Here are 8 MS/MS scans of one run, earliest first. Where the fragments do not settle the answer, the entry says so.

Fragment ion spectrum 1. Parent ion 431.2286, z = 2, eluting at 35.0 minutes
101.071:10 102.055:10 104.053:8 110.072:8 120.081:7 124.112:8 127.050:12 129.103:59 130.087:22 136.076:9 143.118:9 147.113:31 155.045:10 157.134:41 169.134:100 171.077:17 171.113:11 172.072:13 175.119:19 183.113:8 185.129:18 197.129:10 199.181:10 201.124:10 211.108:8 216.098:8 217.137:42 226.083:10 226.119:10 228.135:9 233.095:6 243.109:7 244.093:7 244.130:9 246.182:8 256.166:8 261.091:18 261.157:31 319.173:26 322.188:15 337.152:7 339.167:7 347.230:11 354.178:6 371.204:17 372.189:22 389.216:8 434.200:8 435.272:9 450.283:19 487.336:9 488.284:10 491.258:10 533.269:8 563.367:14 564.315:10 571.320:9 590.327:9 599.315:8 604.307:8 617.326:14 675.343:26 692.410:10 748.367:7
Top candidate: LMEVQNK, 98%
Labelled peaks: y1 at 147.113 | y2 at 261.157 | y3 at 389.216 | y4 at 488.284 | y5 at 617.326 | y6 at 748.367 | y1-H2O at 129.103 | y1-NH3 at 130.087 | y2-NH3 at 244.130 | y3-H2O at 371.204 | y3-NH3 at 372.189 | y5-H2O at 599.315 | a2 at 217.137 | Q immonium at 101.071 | E immonium at 102.055 | M immonium at 104.053

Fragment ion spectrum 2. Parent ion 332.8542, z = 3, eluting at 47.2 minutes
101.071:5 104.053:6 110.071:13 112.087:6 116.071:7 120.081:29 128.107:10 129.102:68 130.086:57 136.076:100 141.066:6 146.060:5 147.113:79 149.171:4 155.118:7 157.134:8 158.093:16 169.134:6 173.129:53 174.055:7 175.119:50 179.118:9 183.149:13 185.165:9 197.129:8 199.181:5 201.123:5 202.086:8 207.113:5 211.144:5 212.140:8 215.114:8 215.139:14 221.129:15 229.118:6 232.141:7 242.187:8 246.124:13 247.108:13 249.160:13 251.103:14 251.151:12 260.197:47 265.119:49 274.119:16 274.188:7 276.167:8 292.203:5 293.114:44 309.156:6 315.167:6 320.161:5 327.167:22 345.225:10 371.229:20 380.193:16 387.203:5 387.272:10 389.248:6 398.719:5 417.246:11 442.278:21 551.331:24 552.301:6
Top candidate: unknown

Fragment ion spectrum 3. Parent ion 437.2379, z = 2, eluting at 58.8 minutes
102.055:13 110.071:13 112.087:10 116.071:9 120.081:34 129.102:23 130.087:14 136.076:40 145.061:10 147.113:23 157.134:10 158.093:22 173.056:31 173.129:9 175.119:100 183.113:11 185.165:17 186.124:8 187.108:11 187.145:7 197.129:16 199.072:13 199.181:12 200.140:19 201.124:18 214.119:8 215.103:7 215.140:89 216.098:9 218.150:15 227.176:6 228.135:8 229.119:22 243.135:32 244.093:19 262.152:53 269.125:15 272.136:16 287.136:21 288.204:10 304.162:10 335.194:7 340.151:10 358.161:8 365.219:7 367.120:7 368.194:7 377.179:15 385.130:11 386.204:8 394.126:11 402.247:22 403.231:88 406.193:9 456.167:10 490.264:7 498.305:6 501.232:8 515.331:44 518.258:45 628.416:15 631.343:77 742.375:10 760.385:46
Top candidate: IEIDVER, 98%
Labelled peaks: y1 at 175.119 | y2 at 304.162 | y3 at 403.231 | y4 at 518.258 | y5 at 631.343 | y6 at 760.385 | b2 at 243.135 | y1-NH3 at 158.093 | y2-NH3 at 287.136 | y3-NH3 at 386.204 | y4-NH3 at 501.232 | y6-H2O at 742.375 | a2 at 215.140 | internal DV-CO at 187.108 | internal ID-CO at 201.124 | internal DV at 215.103 | internal ID at 229.119 | internal EID-H2O at 340.151 | internal EID at 358.161 | E immonium at 102.055 | R-NH3 immonium at 112.087
Probably mixed in: C(cam)SHAFNVLDSR/3 at m/z 435.87, with y2 at 262.152 | y3 at 377.179 | b3 at 385.130 | b4 at 456.167 | y4 at 490.264

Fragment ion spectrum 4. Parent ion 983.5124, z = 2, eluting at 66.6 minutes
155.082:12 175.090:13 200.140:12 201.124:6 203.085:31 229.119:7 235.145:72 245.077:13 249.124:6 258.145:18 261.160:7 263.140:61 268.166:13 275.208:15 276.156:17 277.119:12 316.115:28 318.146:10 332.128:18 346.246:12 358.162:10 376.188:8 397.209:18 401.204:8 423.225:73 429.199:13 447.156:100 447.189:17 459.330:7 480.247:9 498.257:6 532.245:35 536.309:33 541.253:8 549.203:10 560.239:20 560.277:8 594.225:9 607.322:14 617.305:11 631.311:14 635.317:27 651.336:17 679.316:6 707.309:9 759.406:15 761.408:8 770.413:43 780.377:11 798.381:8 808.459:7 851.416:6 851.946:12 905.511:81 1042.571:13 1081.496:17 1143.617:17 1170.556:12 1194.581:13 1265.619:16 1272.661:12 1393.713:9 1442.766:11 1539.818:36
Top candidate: unassigned
Seems to contain ions of: VYYPGLETHPGYEIAKK/2 at m/z 983.01, with b2 at 263.140 | y2 at 275.208 | y3 at 346.246 | y4 at 459.330 | y7 at 808.459 | y8 at 905.511 | y9 at 1042.571 | y10 at 1143.617 | y11 at 1272.661 | y13 at 1442.766 | y14 at 1539.818

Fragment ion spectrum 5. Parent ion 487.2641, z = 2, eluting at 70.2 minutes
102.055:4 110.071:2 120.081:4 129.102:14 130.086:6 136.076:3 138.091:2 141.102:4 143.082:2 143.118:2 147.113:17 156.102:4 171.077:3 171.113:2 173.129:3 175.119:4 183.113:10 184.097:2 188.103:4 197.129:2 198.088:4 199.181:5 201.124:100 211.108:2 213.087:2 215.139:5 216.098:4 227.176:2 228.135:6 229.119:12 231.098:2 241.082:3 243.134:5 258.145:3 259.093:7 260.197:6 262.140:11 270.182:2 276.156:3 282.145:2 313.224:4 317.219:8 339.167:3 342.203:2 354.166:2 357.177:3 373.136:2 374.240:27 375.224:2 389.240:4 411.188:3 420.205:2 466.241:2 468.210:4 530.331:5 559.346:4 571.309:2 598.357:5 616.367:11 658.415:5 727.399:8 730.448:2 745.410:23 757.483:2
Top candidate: DLEEIGGLK, 95%
Labelled peaks: y1 at 147.113 | y2 at 260.197 | y3 at 317.219 | y4 at 374.240 | y6 at 616.367 | y7 at 745.410 | b2 at 229.119 | y1-H2O at 129.102 | y1-NH3 at 130.086 | y6-H2O at 598.357 | y7-H2O at 727.399 | b2-H2O at 211.108 | a2 at 201.124 | internal IG-CO at 143.118 | internal IG at 171.113 | internal LE-CO at 215.139 | internal IGG at 228.135 | internal EE-CO at 231.098 | internal EE-H2O at 241.082 | internal LE at 243.134 | internal EE at 259.093 | internal EIGG at 357.177 | E immonium at 102.055

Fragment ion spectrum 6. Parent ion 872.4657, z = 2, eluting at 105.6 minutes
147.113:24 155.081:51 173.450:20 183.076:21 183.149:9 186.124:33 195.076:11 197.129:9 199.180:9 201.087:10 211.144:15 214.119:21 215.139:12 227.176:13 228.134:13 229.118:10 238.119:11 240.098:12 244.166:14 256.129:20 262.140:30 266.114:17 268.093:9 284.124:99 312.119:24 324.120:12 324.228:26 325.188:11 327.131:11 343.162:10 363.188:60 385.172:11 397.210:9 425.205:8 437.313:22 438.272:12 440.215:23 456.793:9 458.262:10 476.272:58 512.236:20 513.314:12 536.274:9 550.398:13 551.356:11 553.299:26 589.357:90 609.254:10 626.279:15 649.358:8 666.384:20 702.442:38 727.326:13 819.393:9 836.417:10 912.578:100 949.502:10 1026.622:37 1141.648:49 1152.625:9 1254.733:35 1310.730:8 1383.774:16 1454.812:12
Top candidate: unassigned

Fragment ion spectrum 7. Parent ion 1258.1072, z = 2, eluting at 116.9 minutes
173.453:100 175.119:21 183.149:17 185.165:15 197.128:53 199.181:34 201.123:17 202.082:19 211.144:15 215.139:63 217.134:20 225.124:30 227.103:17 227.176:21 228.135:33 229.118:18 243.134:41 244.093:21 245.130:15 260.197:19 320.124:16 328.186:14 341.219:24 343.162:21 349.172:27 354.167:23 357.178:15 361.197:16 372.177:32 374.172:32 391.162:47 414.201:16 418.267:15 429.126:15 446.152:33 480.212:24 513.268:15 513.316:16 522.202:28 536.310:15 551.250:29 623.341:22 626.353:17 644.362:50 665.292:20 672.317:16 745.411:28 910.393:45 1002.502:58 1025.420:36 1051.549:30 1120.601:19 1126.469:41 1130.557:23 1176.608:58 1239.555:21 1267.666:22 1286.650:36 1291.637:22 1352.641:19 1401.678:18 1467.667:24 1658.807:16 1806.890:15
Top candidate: not identified

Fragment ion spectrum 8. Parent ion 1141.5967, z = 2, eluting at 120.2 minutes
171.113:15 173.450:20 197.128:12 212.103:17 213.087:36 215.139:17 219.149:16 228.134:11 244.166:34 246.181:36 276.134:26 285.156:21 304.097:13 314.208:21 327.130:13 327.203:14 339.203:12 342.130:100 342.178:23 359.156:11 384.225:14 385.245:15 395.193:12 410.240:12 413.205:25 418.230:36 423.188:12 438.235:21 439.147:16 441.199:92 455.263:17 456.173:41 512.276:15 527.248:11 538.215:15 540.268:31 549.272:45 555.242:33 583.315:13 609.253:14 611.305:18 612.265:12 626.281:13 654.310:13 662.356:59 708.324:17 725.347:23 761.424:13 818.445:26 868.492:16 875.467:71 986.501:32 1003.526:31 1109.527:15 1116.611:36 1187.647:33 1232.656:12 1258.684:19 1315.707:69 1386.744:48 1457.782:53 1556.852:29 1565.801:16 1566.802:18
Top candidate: no confident match

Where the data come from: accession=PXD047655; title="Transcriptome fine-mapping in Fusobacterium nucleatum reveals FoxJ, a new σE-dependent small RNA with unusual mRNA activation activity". The sample derives from Fusobacterium nucleatum subsp. nucleatum ATCC 23726. Experimental condition: strain: ATCC 23726; material: cells; genome: NZ_CP028109.1. The protease here was trypsin. Fragmentation: HCD; instrument: Orbitrap Fusion.